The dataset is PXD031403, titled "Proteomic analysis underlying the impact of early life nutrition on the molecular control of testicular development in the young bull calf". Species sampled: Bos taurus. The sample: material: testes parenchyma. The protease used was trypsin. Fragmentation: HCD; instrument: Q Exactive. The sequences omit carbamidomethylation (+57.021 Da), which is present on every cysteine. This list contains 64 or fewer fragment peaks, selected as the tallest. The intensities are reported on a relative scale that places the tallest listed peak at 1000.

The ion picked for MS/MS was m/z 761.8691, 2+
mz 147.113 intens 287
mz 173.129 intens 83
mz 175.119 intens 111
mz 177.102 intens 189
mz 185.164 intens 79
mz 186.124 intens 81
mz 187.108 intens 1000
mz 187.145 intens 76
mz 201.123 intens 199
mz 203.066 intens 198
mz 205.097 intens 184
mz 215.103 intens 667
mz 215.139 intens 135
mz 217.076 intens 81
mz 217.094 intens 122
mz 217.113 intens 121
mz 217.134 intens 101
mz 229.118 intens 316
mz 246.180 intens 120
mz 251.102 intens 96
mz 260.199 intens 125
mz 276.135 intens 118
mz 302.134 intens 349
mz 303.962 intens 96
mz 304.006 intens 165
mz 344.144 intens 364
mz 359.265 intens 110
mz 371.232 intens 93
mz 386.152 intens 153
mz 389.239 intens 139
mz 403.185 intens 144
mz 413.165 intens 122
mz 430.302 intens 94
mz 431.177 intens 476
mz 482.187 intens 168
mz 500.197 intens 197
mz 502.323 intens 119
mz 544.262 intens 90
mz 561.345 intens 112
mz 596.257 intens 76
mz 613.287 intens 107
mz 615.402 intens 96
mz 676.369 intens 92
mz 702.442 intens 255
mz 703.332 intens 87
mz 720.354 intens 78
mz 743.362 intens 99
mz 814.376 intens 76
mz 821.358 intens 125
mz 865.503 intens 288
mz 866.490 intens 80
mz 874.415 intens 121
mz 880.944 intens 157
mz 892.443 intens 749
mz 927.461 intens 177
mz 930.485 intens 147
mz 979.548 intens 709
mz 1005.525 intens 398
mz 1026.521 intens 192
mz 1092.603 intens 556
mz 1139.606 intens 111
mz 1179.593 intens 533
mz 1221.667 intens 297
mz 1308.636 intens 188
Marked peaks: {"147.113": "y1 +K", "246.180": "y2 +V", "359.265": "y3 +L", "430.302": "y4 +A", "561.345": "y5 +M", "676.369": "y6 +D", "892.443": "y8 +ES", "1005.525": "y9 +I", "1179.593": "y11 +SS", "1308.636": "y12 +E", "215.103": "b2 +DV", "344.144": "b3 +E", "431.177": "b4 +S", "413.165": "b4-H2O", "500.197": "b5-H2O", "613.287": "b6-H2O", "187.108": "a2", "403.185": "a4", "173.129": "internal-SI-CO", "201.123": "internal-SI", "229.118": "internal-VE"}
Proposed peptides:
1) DVESSIESDMALVK: confident
Modified residues: none; Elemental formula: C63H107N15O26S; Calculated monoisotopic mass: 1521.7232 Da; Share of listed intensity explained: 48%; Source protein: Microtubule-associated protein 4 (MAP4, P36225); Position in protein: 291-304; Protein's organism: Bos taurus; Measured neutral mass: 1521.724 Da
Looks chimeric with: SDVEINYSLIEIK, charge 2, m/z 761.90; its peaks: b2 203.066, y2 260.199, b3 302.134, y3 389.239, y4 502.323, b5 544.262, y6 702.442, y7 865.503, y8 979.548, y10 1221.667